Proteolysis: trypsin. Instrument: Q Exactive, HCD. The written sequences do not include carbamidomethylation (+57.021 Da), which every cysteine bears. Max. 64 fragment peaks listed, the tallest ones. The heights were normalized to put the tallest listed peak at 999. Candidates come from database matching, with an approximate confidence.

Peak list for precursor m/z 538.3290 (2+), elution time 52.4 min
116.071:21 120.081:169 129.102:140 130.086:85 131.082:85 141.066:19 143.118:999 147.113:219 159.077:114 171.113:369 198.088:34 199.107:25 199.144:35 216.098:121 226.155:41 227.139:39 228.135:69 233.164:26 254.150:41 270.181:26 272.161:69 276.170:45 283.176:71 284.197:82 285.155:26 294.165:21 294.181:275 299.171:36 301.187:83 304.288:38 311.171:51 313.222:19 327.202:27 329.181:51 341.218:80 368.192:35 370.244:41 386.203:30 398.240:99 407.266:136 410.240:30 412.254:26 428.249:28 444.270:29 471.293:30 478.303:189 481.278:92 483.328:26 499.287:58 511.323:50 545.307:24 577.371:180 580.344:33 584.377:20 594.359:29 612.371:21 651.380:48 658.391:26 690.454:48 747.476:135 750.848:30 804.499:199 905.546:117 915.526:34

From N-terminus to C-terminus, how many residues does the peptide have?
A total of 11 residues.

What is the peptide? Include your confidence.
{"GLTGGIVALFK": "firm"}

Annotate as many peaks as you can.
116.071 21 unknown
120.081 169 imm F
129.102 140 y1-H2O
130.086 85 y1-NH3
131.082 85 TG-CO internal
141.066 19 TG-H2O internal
143.118 999 a2
147.113 219 y1
159.077 114 TG internal
171.113 369 b2
198.088 34 TGG-H2O internal
199.107 25 unknown
199.144 35 unknown
216.098 121 TGG internal
226.155 41 unknown
227.139 39 unknown
228.135 69 GGI internal
233.164 26 unknown
254.150 41 b3-H2O
270.181 26 GIV internal
272.161 69 b3
276.170 45 y2-H2O
283.176 71 unknown
284.197 82 IVA internal
285.155 26 unknown
294.165 21 unknown
294.181 275 y2
299.171 36 unknown
301.187 83 a4
304.288 38 unknown
311.171 51 b4-H2O
313.222 19 unknown
327.202 27 GGIV internal
329.181 51 b4
341.218 80 GIVA internal
368.192 35 b5-H2O
370.244 41 unknown
386.203 30 b5
398.240 99 unknown
407.266 136 y3
410.240 30 unknown
412.254 26 unknown
428.249 28 unknown
444.270 29 y9-H2O 2+
471.293 30 a6
478.303 189 y4
481.278 92 b6-H2O
483.328 26 unknown
499.287 58 b6
511.323 50 unknown
545.307 24 unknown
577.371 180 y5
580.344 33 b7-H2O
584.377 20 unknown
594.359 29 unknown
612.371 21 unknown
651.380 48 b8-H2O
658.391 26 unknown
690.454 48 y6
747.476 135 y7
750.848 30 unknown
804.499 199 y8
905.546 117 y9
915.526 34 unknown

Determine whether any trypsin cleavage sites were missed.
None present.

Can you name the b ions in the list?
b2, b3, b4, b5 and b6.